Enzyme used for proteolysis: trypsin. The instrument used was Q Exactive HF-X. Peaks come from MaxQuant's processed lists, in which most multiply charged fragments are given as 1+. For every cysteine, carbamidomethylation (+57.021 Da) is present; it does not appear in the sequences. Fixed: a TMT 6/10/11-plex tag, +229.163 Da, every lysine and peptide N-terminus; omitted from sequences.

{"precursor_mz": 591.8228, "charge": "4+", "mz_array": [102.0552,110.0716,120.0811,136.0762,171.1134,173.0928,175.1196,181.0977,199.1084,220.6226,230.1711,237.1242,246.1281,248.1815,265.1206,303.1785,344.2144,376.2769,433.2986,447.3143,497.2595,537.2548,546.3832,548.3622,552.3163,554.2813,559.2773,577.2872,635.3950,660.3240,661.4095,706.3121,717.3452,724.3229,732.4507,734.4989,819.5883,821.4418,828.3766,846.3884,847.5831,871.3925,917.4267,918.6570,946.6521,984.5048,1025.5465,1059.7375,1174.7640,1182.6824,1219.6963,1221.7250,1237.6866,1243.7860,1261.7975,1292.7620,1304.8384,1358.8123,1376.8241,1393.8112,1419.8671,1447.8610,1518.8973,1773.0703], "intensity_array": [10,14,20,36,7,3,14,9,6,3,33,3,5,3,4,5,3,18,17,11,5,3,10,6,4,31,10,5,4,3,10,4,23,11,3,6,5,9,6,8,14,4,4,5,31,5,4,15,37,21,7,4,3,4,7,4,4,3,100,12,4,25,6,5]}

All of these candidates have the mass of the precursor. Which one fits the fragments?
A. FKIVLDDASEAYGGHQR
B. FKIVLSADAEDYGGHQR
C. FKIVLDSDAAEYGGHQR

C, i.e. FKIVLDSDAAEYGGHQR. Matches among the b and y ions: 13 for A, 10 for B and 17 for C.

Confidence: confident
Peaks accounted for: 175.1196 y1 | 303.1785 y2 | 220.6226 y3²⁺ | 497.2595 y4 | 554.2813 y5 | 717.3452 y6 | 846.3884 y7 | 917.4267 y8 | 734.4989 b2 | 847.5831 b3 | 946.6521 b4 | 1059.7375 b5 | 1174.7640 b6 | 1261.7975 b7 | 1376.8241 b8 | 1447.8610 b9 | 1518.8973 b10 | 537.2548 y5-NH3 | 828.3766 y7-H2O | 1243.7860 b7-H2O | 1358.8123 b8-H2O | 819.5883 a3 | 918.6570 a4 | 1419.8671 a9 | 102.0552 imm E | 110.0716 imm H | 120.0811 imm F | 136.0762 imm Y | 230.1711 cleaved tag